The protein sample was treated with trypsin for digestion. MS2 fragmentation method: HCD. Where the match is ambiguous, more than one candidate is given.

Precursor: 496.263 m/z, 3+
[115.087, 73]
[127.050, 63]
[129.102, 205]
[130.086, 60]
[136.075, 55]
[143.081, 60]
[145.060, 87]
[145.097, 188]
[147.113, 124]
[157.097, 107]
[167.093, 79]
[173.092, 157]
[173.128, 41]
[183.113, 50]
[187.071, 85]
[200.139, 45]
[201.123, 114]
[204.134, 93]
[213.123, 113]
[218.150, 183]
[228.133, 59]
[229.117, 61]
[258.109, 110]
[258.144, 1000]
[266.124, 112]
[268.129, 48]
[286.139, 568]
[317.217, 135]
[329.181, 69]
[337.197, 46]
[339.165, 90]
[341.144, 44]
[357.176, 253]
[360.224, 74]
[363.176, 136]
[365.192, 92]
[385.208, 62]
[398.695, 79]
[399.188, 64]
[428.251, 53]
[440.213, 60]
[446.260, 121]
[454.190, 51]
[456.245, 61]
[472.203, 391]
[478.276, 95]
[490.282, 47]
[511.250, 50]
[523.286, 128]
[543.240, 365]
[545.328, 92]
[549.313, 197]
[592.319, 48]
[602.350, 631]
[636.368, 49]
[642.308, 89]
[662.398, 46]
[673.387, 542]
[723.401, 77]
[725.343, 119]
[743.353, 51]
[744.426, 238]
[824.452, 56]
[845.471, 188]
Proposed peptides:
1) (cam)-DIADAVTAAGVEVAK (prob. 0.60)
2) D(cam)IADAVTAAGVEVAK (prob. 0.15)
Fragment annotation, taking the likeliest candidate:
| m/z | ion |
|---|---|
| 147.113 | y1 +K |
| 218.150 | y2 +A |
| 317.217 | y3 +V |
| 446.260 | y4 +E |
| 545.328 | y5 +V |
| 602.350 | y6 +G |
| 673.387 | y7 +A |
| 337.197 | y7++ |
| 744.426 | y8 +A |
| 845.471 | y9 +T |
| 286.139 | b2 +(cam)-DI |
| 357.176 | b3 +A |
| 472.203 | b4 +D |
| 543.240 | b5 +A |
| 642.308 | b6 +V |
| 743.353 | b7 +T |
| 129.102 | y1-H2O |
| 130.086 | y1-NH3 |
| 200.139 | y2-H2O |
| 201.123 | y2-NH3 |
| 428.251 | y4-H2O |
| 592.319 | y13-H2O++ |
| 268.129 | b2-H2O |
| 339.165 | b3-H2O |
| 454.190 | b4-H2O |
| 725.343 | b7-H2O |
| 145.060 | a1 |
| 258.144 | a2 |
| 329.181 | a3 |
| 115.087 | internal AA-CO |
| 143.081 | internal AA |
| 145.097 | internal TA-CO |
| 157.097 | internal GV |
| 173.092 | internal TA |
| 187.071 | internal AD |
| 228.133 | internal AGV |
| 229.117 | internal VE |
| 258.109 | internal ADA |
| 385.208 | internal GVEV |